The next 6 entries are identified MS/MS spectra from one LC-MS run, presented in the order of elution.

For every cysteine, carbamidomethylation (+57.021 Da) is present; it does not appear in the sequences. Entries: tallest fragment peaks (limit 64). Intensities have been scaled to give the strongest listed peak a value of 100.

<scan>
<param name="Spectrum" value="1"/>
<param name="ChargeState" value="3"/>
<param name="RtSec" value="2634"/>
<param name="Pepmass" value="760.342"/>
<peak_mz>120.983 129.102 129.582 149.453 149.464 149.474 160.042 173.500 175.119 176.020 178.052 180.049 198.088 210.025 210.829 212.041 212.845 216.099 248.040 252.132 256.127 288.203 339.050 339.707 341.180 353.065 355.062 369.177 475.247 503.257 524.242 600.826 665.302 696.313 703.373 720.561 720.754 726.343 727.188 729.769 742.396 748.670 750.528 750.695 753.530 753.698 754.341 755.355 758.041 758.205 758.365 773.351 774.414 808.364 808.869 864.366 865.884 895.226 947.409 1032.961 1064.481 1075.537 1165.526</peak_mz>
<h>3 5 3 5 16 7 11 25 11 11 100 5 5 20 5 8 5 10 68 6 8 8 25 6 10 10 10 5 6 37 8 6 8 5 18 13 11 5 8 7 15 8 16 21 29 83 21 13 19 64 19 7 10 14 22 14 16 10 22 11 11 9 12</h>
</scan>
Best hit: QSGLYDGQTHQTVTNCAQDR
Probability: 90%
Theoretical neutral mass: 2278.0033 Da
Protein: Formin-binding protein 1 (Fnbp1, Q80TY0)
Protein positions: 495-514
Protein's organism: Mus musculus
Peaks accounted for:
y(1)+: 175.119
b(2)-H2O+: 198.088
b(2)+: 216.099
b(4)-NH3+: 369.177
y(11)++: 665.302
precursor-H2O+++: 754.341
y(14)++: 808.364
y(14)++ iso1: 808.869
y(7)+: 864.366
y(15)++: 865.884
y(16)++: 947.409
y(9)+: 1064.481

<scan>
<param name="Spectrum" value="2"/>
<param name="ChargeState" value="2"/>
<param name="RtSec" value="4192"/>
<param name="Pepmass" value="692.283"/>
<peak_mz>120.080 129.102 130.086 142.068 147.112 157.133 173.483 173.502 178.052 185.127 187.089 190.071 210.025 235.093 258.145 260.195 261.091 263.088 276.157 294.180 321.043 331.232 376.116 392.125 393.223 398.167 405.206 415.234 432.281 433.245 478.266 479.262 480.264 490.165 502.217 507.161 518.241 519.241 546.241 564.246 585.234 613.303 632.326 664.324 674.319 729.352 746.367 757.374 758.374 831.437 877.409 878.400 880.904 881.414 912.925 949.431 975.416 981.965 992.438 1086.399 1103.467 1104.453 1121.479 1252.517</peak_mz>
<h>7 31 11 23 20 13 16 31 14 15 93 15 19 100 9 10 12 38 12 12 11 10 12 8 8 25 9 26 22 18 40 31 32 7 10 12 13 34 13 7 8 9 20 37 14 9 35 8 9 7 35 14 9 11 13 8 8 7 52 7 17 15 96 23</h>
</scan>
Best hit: MMEDMNLNEEK
Probability: 99%
Theoretical neutral mass: 1382.5516 Da
Protein: Protein diaphanous homolog 2 (Diaph2, O70566)
Protein positions: 105-115
Protein's organism: Mus musculus
Peaks accounted for:
y(1)-H2O+: 129.102
y(1)-NH3+: 130.086
y(1)+: 147.112
a(2)+: 235.093
y(2)-H2O+: 258.145
internal-ME: 261.091
b(2)+: 263.088
y(2)+: 276.157
internal-MED: 376.116
b(3)+: 392.125
y(4)-NH3+: 502.217
b(4)+: 507.161
y(4)+: 519.241
y(5)+: 632.326
y(6)-NH3+: 729.352
y(6)+: 746.367
y(7)+: 877.409
y(8)-NH3+: 975.416
y(8)+: 992.438
y(9)-H2O+: 1103.467
y(9)-NH3+: 1104.453
y(9)+: 1121.479
y(10)+: 1252.517

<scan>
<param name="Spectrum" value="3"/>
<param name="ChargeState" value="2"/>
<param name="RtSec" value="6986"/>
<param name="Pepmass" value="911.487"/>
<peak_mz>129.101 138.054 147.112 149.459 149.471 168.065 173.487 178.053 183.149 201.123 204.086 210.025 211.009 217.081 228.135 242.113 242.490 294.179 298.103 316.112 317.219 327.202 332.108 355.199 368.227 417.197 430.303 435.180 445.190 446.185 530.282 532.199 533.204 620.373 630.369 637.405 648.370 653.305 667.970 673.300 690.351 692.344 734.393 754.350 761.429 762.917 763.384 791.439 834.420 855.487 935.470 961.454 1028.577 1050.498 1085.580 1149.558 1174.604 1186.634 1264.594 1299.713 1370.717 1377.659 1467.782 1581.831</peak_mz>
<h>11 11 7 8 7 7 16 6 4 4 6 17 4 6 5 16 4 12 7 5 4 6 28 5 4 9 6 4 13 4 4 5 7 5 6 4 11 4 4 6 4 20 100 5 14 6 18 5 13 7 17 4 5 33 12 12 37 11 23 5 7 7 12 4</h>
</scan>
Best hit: SGPLPPVPMGGAPPPPTPR
Probability: 90%
Theoretical neutral mass: 1820.9607 Da
Protein: Actin nucleation-promoting factor WAS (Was, P70315)
Protein positions: 356-374
Protein's organism: Mus musculus
Peaks accounted for:
b(3)+: 242.113
internal-PPV: 294.179
a(4)+: 327.202
b(4)+: 355.199
a(7)+: 620.373
b(7)-H2O+: 630.369
b(7)+: 648.370
y(15)++: 734.393
y(7)+: 761.429
y(12)+: 1174.604
y(14)+: 1370.717
y(15)+: 1467.782
Looks chimeric with: LKGPQITGPSLEGDLGLK/2 at m/z 912.02, with y(1)+ 147.112, y(3)+ 317.219, y(4)+ 430.303, b(6)+ 637.405, y(11)+ 1085.580, y(12)+ 1186.634, y(13)+ 1299.713

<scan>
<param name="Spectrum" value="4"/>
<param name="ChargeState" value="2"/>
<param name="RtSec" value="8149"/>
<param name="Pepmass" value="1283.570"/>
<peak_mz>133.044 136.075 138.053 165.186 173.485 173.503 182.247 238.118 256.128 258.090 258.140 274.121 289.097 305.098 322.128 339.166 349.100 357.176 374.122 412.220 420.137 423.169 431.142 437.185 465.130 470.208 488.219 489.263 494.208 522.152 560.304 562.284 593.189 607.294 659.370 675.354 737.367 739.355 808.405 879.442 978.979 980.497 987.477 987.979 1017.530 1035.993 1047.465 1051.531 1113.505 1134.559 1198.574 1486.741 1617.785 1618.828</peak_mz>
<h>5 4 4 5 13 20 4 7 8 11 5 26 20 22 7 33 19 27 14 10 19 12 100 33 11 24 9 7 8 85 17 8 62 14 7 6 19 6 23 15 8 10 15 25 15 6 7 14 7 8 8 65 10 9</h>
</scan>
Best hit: (ac)-MMCGAPSATMPATAETQEVADQVK
Probability: 90%
Theoretical neutral mass: 2565.1219 Da
Protein: Cystatin-B (Cstb, Q62426)
Protein positions: 1-24
Protein's organism: Mus musculus
Peaks accounted for:
Imm-C(cam): 133.044
internal-APS-H2O: 238.118
internal-APS: 256.128
internal-CGA: 289.097
b(2)+: 305.098
internal-QEV-H2O: 339.166
internal-MCG: 349.100
internal-QEV: 357.176
internal-MCGA: 420.137
b(3)+: 465.130
internal-PSATM: 488.219
y(4)+: 489.263
b(4)+: 522.152
y(5)+: 560.304
b(5)+: 593.189
y(6)+: 659.370
y(19)++: 987.477
y(19)++ iso1: 987.979
y(9)+: 1017.530
y(14)+: 1486.741
y(15)+: 1617.785
Looks chimeric with: LCYVALDFEQEM(ox)ATAASSSSLEK/2 at m/z 1283.59, with b(2)+ 274.121, b(3)+ 437.185, b(5)+ 607.294, y(7)+ 737.367, y(8)+ 808.405, y(9)+ 879.442, y(11)+ 1051.531

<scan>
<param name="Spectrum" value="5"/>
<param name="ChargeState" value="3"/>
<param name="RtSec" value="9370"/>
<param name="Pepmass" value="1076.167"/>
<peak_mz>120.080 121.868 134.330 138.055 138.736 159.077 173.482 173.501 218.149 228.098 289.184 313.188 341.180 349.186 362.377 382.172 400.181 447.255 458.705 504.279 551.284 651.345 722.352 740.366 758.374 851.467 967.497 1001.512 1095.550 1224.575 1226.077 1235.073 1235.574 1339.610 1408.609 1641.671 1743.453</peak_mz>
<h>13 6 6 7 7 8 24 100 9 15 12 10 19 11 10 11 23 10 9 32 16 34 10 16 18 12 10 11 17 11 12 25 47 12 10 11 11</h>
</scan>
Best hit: SASLPSSQPPTSVSLFGDEDEEDSLFGSAAAK
Probability: 90%
Theoretical neutral mass: 3225.4837 Da
Protein: WASH complex subunit 2 (Washc2, Q6PGL7)
Protein positions: 552-583
Protein's organism: Mus musculus
Peaks accounted for:
Imm-F: 120.080
b(2)+: 159.077
y(2)+: 218.149
b(3)-H2O+: 228.098
y(3)+: 289.184
b(4)-H2O+: 341.180
internal-PSSQ: 400.181
y(5)+: 447.255
y(6)+: 504.279
y(7)+: 651.345
b(8)-H2O+: 740.366
b(8)+: 758.374
y(9)+: 851.467
y(11)+: 1095.550
y(12)+: 1224.575
y(24)-H2O++: 1226.077
y(24)++: 1235.073
y(24)++ iso1: 1235.574
y(13)+: 1339.610

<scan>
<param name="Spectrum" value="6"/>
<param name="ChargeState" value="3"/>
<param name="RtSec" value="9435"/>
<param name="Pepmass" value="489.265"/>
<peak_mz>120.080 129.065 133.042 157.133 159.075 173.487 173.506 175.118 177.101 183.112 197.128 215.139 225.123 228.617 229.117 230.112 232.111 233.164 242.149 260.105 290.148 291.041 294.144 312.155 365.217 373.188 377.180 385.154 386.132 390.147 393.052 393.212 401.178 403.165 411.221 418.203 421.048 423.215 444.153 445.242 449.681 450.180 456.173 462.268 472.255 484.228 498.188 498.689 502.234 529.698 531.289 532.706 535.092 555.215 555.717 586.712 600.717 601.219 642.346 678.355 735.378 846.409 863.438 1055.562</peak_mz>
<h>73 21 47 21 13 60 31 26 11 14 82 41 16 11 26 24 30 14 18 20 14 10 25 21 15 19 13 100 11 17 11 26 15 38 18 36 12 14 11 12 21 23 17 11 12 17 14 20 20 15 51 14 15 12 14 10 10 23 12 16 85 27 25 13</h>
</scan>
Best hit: TGAFLLQGFIQDR
Probability: 99%
Theoretical neutral mass: 1464.7725 Da
Peaks accounted for:
Imm-F: 120.080
b(2)+: 159.075
y(1)+: 175.118
b(3)+: 230.112
y(2)+: 290.148
b(4)+: 377.180
y(3)-NH3+: 401.178
y(3)+: 418.203
y(7)-H2O++: 423.215
b(5)-H2O+: 472.255
y(4)+: 531.289
y(5)+: 678.355
y(6)+: 735.378
y(7)-NH3+: 846.409
y(7)+: 863.438

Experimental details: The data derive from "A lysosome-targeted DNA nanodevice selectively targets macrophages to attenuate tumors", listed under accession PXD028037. Sample from Mus musculus. Protein cleavage by trypsin. The fragmentation method was HCD, and the measurements were made on Orbitrap Fusion Lumos.